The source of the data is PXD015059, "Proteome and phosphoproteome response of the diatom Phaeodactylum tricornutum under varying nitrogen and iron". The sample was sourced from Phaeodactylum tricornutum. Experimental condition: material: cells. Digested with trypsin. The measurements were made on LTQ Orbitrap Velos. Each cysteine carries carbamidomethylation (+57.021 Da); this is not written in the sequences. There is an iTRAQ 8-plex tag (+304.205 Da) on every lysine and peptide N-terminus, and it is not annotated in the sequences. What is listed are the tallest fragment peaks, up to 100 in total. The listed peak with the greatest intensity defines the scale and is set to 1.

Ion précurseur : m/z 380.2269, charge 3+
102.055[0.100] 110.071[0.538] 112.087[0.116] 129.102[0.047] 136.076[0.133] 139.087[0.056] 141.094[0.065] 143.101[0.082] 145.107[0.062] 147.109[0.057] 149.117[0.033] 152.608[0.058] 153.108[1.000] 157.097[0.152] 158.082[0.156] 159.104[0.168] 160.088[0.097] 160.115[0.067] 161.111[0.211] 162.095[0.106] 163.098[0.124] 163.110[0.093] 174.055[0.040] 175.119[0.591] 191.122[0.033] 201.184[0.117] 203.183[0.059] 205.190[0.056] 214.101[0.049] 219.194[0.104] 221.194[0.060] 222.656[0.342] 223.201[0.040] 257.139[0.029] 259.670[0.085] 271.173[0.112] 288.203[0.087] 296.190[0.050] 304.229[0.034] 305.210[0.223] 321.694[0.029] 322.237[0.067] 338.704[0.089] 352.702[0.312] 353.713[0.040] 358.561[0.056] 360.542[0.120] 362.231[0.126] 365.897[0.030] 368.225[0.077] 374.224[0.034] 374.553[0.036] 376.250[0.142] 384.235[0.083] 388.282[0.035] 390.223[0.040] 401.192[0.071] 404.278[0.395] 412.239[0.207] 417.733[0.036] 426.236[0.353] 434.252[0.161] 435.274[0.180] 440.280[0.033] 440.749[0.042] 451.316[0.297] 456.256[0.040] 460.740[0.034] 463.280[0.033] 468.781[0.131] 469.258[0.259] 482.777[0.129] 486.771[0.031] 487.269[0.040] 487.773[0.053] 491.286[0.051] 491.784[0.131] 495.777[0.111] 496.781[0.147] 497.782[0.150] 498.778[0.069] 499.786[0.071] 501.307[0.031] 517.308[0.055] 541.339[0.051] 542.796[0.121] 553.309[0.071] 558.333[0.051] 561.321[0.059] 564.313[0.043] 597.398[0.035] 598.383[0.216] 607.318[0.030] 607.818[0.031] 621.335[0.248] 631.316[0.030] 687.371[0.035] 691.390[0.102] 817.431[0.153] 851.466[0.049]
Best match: GRGEFLR
Confidence: confident, 99%
Chemical formula: C43[13C]7H83N16[15N]O13
Theoretical neutral mass: 1137.6561 Da
Error: +2.4 ppm
Bonds covered: 6 of 6
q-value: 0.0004
Species: Phaeodactylum tricornutum
Observed mass: 1137.659 Da
Order taken from the database: none
Peak identities: 102.06 immonium E, 112.09 immonium R-NH3, 175.12 y1, 259.67 b2^2, 271.17 y2-NH3, 288.20 y2, 305.21 tag ion, 352.70 b4^2, 362.23 b1, 374.22 precursor-H2O^3, 374.55 precursor-NH3^3, 426.24 b5^2, 435.27 y3, 482.78 b6^2, 501.31 b2-NH3, 558.33 b3-NH3, 564.31 y4, 621.34 y5, 687.37 b4-NH3, 851.47 b5